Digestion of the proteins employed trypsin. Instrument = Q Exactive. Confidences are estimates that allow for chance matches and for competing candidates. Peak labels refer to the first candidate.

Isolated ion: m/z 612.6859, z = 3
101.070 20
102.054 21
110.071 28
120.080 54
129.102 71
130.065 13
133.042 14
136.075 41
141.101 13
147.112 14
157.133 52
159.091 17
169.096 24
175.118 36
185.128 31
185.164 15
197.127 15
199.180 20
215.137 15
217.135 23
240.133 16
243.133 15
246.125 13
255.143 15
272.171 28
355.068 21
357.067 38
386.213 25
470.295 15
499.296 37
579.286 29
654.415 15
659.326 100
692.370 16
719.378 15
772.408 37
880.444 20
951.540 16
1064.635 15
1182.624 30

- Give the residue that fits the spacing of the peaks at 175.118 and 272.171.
  The two peaks differ by 97.053; this matches proline (P), residue mass 97.053.

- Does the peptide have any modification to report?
  Yes, modified as follows: carbamidomethylation on C12.

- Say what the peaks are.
  y1+ +R: 175.118
y2+ +P: 272.171
y3+ +N: 386.213
y4+ +L: 499.296
y5+ +C(+57.02): 659.326
y6+ +I: 772.408
y10+: 1182.624
b2+ +AL: 185.128
b6+: 654.415
b9+ +PAE: 951.540
b10+ +L: 1064.635
y2-NH3+: 255.143
a2+: 157.133
internal-PA-CO: 141.101
internal-PA: 169.096
internal-VP: 197.127
internal-LE-CO: 215.137
internal-LE: 243.133
internal-LEKV: 470.295
imm E: 102.054
imm C(cam): 133.042

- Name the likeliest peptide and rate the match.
  ALLEKVPAELIC(+57.02)LNPR
Confidence: firm, 99%

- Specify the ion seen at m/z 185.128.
  m/z 185.128, ion b2+, the first 2 residues (AL), charge 1+.

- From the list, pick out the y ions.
  y1, y2, y3, y4, y5, y6 and y10.

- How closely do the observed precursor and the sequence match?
  Taking 612.6852 as the calculated m/z, the error equals +1.1 ppm.

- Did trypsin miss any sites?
  The missed-cleavage count is 1, with no cut after K5.